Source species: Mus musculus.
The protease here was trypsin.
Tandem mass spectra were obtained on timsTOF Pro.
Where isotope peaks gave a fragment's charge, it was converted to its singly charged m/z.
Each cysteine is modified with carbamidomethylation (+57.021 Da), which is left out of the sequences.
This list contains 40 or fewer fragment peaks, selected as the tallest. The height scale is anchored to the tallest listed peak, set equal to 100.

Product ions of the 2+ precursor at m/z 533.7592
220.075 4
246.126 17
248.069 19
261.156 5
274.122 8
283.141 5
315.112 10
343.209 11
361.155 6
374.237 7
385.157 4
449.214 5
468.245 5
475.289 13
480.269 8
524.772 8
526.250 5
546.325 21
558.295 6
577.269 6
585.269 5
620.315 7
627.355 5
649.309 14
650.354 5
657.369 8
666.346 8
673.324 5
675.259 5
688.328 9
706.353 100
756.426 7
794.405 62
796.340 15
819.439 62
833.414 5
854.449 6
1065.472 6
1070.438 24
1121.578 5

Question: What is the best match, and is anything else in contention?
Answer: SCICATLNK
P(correct): 90%

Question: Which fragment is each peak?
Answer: 261.156 -> y2, 374.237 -> y3, 475.289 -> y4, 546.325 -> y5, 706.353 -> y6, 819.439 -> y7, 248.069 -> b2, 361.155 -> b3, 675.259 -> b6-H2O, 220.075 -> a2, 246.126 -> int(CI-CO), 274.122 -> int(CI)

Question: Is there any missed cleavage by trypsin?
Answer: No, none.

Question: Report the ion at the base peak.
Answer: m/z 706.353 is identified as y6, representing the last 6 residues (CATLNK), charge 1+.

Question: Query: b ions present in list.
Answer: b2 and b3.

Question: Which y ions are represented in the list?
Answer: y2, y3, y4, y5, y6 and y7.